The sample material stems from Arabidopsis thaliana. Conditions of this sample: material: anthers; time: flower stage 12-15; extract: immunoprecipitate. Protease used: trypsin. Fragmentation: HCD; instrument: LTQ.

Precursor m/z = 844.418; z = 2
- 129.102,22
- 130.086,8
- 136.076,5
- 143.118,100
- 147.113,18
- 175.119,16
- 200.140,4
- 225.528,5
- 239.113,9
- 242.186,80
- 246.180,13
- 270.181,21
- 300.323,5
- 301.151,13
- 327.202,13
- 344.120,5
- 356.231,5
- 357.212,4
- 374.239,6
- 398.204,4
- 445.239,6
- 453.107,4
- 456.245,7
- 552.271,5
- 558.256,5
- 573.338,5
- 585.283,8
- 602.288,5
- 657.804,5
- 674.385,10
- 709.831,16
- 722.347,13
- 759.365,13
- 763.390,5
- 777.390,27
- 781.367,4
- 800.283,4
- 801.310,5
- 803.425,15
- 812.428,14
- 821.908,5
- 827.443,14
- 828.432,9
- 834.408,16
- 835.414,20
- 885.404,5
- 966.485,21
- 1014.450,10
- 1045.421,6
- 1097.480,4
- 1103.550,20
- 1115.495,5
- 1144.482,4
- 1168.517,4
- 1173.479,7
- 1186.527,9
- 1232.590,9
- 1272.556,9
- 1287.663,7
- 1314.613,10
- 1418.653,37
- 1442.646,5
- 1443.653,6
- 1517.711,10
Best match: [Carbamidomethyl]-IVGEEHYETAQQVK (0.65)
Measured neutral mass: 1686.821 Da
Fragment annotation: y1-H2O+ at 129.102, y1-NH3+ at 130.086, imm(Y) at 136.076, a1+ at 143.118, y1+ at 147.113, a2+ at 242.186, y2+ at 246.180, b2+ at 270.181, int TAQ at 301.151, b3+ at 327.202, y3-H2O+ at 356.231, y3-NH3+ at 357.212, y3+ at 374.239, b4+ at 456.245, y9++ at 552.271, b9++ at 558.256, y5+ at 573.338, b5+ at 585.283, b11++ at 657.804, y6+ at 674.385, y12++ at 709.831, b6+ at 722.347, y13++ at 759.365, y7+ at 803.425, precursor-H2O++ at 835.414, b7+ at 885.404, y8+ at 966.485, b8+ at 1014.450, b9-H2O+ at 1097.480, y9+ at 1103.550, b9+ at 1115.495, b10-H2O+ at 1168.517, b10+ at 1186.527, y10+ at 1232.590, b11+ at 1314.613, y12+ at 1418.653, b12+ at 1442.646, b12+ isotope at 1443.653, y13+ at 1517.711